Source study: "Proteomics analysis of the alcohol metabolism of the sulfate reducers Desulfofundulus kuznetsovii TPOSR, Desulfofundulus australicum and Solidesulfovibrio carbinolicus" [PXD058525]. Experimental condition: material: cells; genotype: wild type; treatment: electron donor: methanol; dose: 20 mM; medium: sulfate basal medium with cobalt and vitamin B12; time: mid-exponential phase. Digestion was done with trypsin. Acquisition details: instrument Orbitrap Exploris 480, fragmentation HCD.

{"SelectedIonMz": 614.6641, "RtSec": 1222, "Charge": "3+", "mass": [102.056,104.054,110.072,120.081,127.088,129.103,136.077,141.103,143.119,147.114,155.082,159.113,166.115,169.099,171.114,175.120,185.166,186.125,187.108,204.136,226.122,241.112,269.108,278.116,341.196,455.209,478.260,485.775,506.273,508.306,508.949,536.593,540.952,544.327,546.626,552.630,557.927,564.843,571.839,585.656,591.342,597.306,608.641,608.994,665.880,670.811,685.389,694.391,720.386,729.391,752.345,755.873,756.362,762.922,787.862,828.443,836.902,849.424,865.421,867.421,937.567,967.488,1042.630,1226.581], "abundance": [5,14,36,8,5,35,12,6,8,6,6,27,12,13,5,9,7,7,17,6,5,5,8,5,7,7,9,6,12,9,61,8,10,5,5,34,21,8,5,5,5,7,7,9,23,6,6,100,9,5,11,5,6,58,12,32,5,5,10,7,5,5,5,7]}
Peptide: SVMHGSTVATNALLERR - high
PTMs: none
Formula: C76H132N26O25S
Error: +6.9 ppm
Backbone bonds with an ion: 8 of 16
Peak identities: 102.056 imm. E, 104.054 imm. M, 110.072 imm. H, 159.113 a2+, 166.115 y2++, 169.099 b2-H2O+, 175.120 y1+, 187.108 b2+, 241.112 MH-CO internal, 269.108 MH internal, 455.209 b4+, 508.949 y14+++, 552.630 y15+++, 571.839 y10++, 585.656 y16+++, 608.994 parent-NH3+++, 665.880 y12++, 685.389 y13-H2O++, 694.391 y13++, 762.922 y14++, 828.443 y15++
Likely co-fragmented peptide: LGPAYNMEVM[+15.9949]EIHHGK/3 at m/z 614.63, with 147.114 y1+, 171.114 b2+, 204.136 y2+, 341.196 y3+, 591.342 y5+, 720.386 y6+, 867.421 y7+, 1226.581 y10+